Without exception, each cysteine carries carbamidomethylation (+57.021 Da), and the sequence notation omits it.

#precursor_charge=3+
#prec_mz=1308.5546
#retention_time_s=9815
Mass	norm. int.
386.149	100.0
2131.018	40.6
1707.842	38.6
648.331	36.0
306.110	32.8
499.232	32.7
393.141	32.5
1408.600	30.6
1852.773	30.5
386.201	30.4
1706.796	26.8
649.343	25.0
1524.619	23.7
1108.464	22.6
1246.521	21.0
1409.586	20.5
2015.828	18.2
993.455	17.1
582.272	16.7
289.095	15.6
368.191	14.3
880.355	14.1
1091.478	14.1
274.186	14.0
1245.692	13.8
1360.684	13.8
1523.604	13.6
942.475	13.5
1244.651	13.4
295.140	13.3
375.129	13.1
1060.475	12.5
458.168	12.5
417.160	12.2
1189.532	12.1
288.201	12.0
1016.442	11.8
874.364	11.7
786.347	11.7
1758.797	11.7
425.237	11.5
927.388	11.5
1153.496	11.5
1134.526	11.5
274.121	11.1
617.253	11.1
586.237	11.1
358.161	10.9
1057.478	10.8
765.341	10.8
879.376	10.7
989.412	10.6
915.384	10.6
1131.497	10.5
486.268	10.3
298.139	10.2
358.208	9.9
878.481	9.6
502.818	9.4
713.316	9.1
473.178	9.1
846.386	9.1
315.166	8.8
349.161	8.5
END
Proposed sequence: M(ox)SASPCQITGEEVSQTWYSEIDYHDFTQSYHPN
Match confidence: 90%
Mods: oxidation on M1 | Formula: C170H239N43O61S2 | Monoisotopic mass: 3922.6363 Da | Explained intensity: 38% | Precursor neutral mass: 3922.642 Da | Residues whose order the peaks leave open: M1-A3, P5-W17, S19-I21, Y23-H24, F26-N33
Fragment ions: b3 (306.110), internal-VSQ (315.166), y3-H2O (349.161), internal-EEV (358.161), b4-H2O (375.129), internal-PCQ (386.149), b4 (393.141), internal-TGEE (417.160), internal-SPCQ (473.178), internal-PCQI (499.232), y14-H2O++ (874.364), y8 (993.455), y9 (1108.464), y11 (1408.600), y12 (1523.604), y12 isotope (1524.619), y15 (1852.773), y16 (2015.828)

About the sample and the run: Origin (species): Schistosoma mansoni. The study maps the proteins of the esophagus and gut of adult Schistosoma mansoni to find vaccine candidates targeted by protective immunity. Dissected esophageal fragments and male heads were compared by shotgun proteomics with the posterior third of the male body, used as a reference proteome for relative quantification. Sample details: material: male posterior third (back end); time: adult, 45 days after mouse infection; sex: male. Protease used: trypsin.